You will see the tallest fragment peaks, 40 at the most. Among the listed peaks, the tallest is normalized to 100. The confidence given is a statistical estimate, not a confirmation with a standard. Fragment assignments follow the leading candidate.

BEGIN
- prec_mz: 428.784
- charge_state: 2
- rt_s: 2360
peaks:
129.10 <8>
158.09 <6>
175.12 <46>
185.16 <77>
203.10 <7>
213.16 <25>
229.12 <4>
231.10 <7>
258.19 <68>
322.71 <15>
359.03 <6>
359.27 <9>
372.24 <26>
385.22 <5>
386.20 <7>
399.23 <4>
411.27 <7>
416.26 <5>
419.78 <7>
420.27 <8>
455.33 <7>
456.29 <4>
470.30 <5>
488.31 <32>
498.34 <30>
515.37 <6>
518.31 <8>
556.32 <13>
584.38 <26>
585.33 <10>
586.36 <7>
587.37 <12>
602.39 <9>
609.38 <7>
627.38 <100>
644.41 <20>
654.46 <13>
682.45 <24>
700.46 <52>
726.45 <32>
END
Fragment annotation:
ion	m/z
y1-NH3+	158.09
y1+	175.12
a2+	185.16
b2+	213.16
internal-LD	229.12
y5++	322.71
y6++	372.24
y3-H2O+	385.22
y3-NH3+	386.20
p-H2O++	419.78
p-NH3++	420.27
internal-KLDL	470.30
y5-NH3+	627.38
y5+	644.41
a6+	654.46
b6+	682.45
y6-NH3+	726.45
Top candidate: LVKLDLR (70%)

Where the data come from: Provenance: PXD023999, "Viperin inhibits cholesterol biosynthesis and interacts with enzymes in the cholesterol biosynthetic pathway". The sample originates from Homo sapiens. The study asks how the antiviral protein viperin affects cholesterol biosynthesis and which proteins it binds. FLAG-tagged viperin or empty vector was expressed in HEK293T cells, and anti-FLAG immunoprecipitates were analysed by label-free proteomics in triplicate to define the viperin interactome. Sample conditions: strain: HEK293T; material: cells; genotype: 3x-FLAG empty vector; treatment: anti-FLAG pull-down; extract: anti-FLAG immunoprecipitation. Protease used: trypsin. Instrument and fragmentation method: Orbitrap Fusion, HCD.